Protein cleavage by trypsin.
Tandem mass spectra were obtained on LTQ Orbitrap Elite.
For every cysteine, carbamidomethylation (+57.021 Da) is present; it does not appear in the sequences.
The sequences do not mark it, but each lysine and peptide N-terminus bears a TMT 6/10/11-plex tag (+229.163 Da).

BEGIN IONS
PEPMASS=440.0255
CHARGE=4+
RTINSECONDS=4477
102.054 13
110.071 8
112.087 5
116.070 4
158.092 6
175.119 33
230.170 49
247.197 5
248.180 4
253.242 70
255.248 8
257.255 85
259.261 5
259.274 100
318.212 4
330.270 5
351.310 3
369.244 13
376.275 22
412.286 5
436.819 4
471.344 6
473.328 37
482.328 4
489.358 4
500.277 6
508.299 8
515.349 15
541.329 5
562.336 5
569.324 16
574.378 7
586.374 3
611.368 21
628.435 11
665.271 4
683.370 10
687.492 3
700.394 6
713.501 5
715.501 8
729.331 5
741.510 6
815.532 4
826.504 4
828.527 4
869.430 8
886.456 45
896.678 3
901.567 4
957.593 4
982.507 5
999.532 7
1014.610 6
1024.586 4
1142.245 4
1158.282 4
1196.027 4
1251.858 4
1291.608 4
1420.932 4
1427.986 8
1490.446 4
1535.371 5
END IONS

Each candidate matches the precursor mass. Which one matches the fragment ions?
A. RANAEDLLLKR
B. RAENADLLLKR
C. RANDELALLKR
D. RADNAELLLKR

B

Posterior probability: 99%
Matched peaks:
230.170  intact tag
886.456  b6
175.119  y1
569.324  b3-NH3
515.349  y2-NH3
102.054  immonium E
628.435  y3-NH3
683.370  b4-NH3
869.430  b6-NH3
999.532  b7
741.510  y4-NH3
700.394  b4
500.277  b7(2+)
158.092  y1-NH3
112.087  immonium R-NH3
982.507  b7-NH3
586.374  y8(2+)